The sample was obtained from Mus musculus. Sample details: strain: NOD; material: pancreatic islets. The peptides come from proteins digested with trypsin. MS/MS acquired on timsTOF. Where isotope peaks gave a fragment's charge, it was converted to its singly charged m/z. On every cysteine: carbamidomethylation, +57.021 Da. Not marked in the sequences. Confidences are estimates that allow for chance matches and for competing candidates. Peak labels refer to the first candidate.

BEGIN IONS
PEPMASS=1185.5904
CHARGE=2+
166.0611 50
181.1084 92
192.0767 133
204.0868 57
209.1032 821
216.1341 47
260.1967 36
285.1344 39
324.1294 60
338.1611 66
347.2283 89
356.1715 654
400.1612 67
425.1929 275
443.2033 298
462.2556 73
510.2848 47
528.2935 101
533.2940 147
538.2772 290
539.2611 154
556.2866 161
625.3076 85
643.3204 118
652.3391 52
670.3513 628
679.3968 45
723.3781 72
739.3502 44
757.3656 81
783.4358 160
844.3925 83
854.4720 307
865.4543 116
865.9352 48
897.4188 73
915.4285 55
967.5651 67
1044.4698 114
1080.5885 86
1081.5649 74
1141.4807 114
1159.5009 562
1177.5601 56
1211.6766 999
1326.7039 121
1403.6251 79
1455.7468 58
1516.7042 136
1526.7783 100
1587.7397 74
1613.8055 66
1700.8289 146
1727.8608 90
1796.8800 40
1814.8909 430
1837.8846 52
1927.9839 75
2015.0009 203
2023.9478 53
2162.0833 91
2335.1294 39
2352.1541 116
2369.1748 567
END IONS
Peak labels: y2 +KL (260.1967) | y3 +S (347.2283) | y4 +D (462.2556) | y5 +A (533.2940) | y6 +H (670.3513) | y7 +I (783.4358) | y8 +A (854.4720) | y9 +I (967.5651) | y11 +PF (1211.6766) | y12 +D (1326.7039) | y13 +E (1455.7468) | y14 +A (1526.7783) | y15 +S (1613.8055) | y16 +N (1727.8608) | y17 +S (1814.8909) | y18 +I (1927.9839) | y19 +S (2015.0009) | y20 +F (2162.0833) | b2 +AH (209.1032) | b3 +F (356.1715) | b4 +S (443.2033) | b5 +I (556.2866) | b6 +S (643.3204) | b7 +N (757.3656) | b8 +S (844.3925) | b9 +A (915.4285) | b10 +E (1044.4698) | b11 +D (1159.5009) | b13 +PF (1403.6251) | b14 +I (1516.7042) | b15 +A (1587.7397) | b16 +I (1700.8289) | b17 +H (1837.8846) | b19 +AD (2023.9478) | y6-H2O (652.3391) | y17-H2O (1796.8800) | b3-H2O (338.1611) | b4-H2O (425.1929) | b5-H2O (538.2772) | b6-H2O (625.3076) | b7-H2O (739.3502) | b9-H2O (897.4188) | b11-H2O (1141.4807) | a2 (181.1084) | a5 (528.2935) | int SK (216.1341) | int HF (285.1344) | int HAD (324.1294) | int PFIAIH (679.3968)
Rank 1: AHFSISNSAEDPFIAIHADSKL, firm
Modified residues: none | Elemental formula: C106H160N28O34 | Calculated monoisotopic mass: 2369.1652 Da | Precursor error: +0.5 ppm | Share of listed intensity explained: 84% | Neutral mass: 2369.166 Da